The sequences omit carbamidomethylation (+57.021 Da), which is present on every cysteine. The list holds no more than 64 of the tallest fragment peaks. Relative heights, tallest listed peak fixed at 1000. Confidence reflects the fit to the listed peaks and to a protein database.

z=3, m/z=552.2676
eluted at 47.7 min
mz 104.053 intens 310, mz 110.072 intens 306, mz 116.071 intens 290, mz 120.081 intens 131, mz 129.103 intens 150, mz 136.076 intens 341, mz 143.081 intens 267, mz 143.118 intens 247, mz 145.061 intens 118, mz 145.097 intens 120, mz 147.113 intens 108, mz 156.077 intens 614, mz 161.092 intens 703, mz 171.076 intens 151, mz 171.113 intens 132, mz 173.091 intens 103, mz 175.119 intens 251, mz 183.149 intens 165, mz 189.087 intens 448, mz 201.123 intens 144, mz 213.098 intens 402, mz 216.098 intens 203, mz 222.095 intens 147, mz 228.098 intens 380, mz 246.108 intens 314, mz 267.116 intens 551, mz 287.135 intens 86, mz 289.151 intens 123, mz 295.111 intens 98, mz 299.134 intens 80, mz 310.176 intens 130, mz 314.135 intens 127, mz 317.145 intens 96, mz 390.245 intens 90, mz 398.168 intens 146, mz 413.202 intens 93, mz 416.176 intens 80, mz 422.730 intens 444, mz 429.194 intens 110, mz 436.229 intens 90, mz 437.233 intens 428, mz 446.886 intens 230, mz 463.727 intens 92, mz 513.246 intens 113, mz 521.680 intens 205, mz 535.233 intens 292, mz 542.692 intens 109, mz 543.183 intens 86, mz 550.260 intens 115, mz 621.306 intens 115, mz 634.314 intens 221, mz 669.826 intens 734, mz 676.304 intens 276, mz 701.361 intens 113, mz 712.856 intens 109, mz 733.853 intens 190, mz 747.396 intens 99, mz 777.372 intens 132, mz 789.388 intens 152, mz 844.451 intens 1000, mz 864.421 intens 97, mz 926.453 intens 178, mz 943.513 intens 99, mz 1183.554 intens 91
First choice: TSGAPSEVHIYSNVGH
P(correct): 0.99
Modified residues: none
Elemental formula: C71H107N21O25
Calculated mass: 1653.7747 Da
Mass error: +3.8 ppm
Termini: one end was not made by the enzyme
Residues whose order the peaks leave open: P5-V8, S12-V14
Ions assigned: 156.08 -> y1 +H | 213.10 -> y2 +G | 513.25 -> y5 +SNV | 676.30 -> y6 +Y | 789.39 -> y7 +I | 926.45 -> y8 +H | 463.73 -> y8++ | 669.83 -> y12++ | 733.85 -> y14++ +GA | 777.37 -> y15++ +S | 189.09 -> b2 +TS | 246.11 -> b3 +G | 317.15 -> b4 +A | 171.08 -> b2-H2O | 228.10 -> b3-H2O | 299.13 -> b4-H2O | 161.09 -> a2 | 289.15 -> a4 | 145.06 -> int(SG) | 216.10 -> int(SGA) | 314.14 -> int(PSE) | 413.20 -> int(PSEV) | 550.26 -> int(PSEVH) | 110.07 -> imm. H | 136.08 -> imm. Y

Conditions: Material from Marchantia polymorpha was analysed. Conditions of this sample: run type: fraction series; material: thallus with rhizoids; pooled conditions: Tak-1, Tak-2, Mpfer-1, Mpmri-1; extract: strong cation exchange fractionation; fraction: SCX fraction 7. Proteins were cut into peptides with trypsin. MS/MS on Q Exactive Plus, fragmentation by HCD.